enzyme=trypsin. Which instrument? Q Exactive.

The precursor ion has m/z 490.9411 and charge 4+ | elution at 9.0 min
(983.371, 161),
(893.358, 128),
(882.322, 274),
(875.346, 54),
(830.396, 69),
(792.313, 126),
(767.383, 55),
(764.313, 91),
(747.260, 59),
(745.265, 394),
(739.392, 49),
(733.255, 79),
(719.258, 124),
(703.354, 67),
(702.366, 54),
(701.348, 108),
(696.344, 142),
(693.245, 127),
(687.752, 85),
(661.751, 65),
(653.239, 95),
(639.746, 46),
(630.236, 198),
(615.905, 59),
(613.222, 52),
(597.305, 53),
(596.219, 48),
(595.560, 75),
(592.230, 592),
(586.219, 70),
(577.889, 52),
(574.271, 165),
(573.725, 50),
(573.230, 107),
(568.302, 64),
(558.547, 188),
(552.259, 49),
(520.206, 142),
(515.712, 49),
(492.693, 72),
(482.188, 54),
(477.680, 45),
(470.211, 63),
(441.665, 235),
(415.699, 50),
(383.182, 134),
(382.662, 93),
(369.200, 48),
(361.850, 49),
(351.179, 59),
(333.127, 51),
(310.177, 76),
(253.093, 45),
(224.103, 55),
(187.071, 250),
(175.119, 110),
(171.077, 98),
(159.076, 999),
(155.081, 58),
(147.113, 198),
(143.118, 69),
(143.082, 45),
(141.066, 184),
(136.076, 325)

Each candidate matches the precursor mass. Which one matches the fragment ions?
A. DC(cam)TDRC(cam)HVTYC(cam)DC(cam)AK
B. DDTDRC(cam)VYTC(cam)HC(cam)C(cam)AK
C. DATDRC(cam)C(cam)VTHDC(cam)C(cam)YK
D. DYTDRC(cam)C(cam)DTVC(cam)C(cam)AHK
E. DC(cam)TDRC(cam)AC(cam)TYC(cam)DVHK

The peptide is DATDRC(cam)C(cam)VTHDC(cam)C(cam)YK (C). Number of matched b and y ions: 4 for A, 2 for B, 13 for C, 2 for D and 2 for E.

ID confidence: confident
Identified fragments:
imm Y	136.08
y1	147.11
a2	159.08
b2	187.07
internal HD	253.09
y2	310.18
y6^2+	441.67
y3	470.21
y11^3+	520.21
y12^3+	558.55
y13^3+	592.23
y14^3+	615.91
y4	630.24
y10-NH3^2+	693.25
y5	745.27
y6	882.32
y7	983.37